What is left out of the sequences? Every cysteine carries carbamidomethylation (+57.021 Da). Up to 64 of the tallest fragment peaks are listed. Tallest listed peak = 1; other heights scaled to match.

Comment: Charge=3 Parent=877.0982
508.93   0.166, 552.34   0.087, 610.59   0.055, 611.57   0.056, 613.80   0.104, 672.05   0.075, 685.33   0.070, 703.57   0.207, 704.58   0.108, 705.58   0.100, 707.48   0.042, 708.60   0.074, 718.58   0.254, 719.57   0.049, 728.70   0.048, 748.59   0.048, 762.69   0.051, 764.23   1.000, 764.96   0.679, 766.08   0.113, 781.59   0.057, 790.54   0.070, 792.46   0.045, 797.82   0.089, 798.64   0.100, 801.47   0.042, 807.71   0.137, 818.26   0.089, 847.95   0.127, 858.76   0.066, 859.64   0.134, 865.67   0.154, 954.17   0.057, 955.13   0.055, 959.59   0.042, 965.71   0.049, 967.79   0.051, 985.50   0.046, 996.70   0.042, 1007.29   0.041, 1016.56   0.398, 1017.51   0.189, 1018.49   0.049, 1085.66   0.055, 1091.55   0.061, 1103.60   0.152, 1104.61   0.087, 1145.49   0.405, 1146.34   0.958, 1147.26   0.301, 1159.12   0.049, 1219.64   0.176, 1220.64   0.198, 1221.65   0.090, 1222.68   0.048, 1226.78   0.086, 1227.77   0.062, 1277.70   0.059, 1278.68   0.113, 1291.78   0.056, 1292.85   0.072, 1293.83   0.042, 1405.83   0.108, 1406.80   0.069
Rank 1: EALADVTAINKTDLASPETQEQER
Chance of being right: 0.90
Mods: none
Molecular formula: C109H181N31O44
Calculated monoisotopic mass: 2628.2879 Da
Explained intensity: 26%
Cleavages seen: 4 of 23
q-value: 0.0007
Protein match: PB1 domain-containing protein (CHLRE_10g430501v5, A0A2K3D9U2)
Protein positions: 118-141
Measured neutral mass: 2628.273 Da
Residues whose order the peaks leave open: E1-T7, A8-A15, P17-E18, T19-R24
Peak assignments:
y8(2+) 508.93
y9(2+) 552.34
b15(2+) 764.23
y6 790.54
b16-H2O(2+) 798.64
y17(2+) 965.71
y8 1016.56
y8 M+1 1017.51
y9 1103.60
y9 M+1 1104.61

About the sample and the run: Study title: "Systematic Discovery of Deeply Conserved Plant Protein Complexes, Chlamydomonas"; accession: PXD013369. The specimen is from Chlamydomonas reinhardtii. Sample details: run type: fraction series; strain: UTEX 2337 (cell wall-less); material: whole cells; extract: nuclear extract (CelLytic PN kit); method: size exclusion fractionation (BioSep-SEC-s4000), Orbitrap Fusion; fraction: 34. Proteolysis: trypsin. Expect fragment mass errors of up to 0.5 m/z.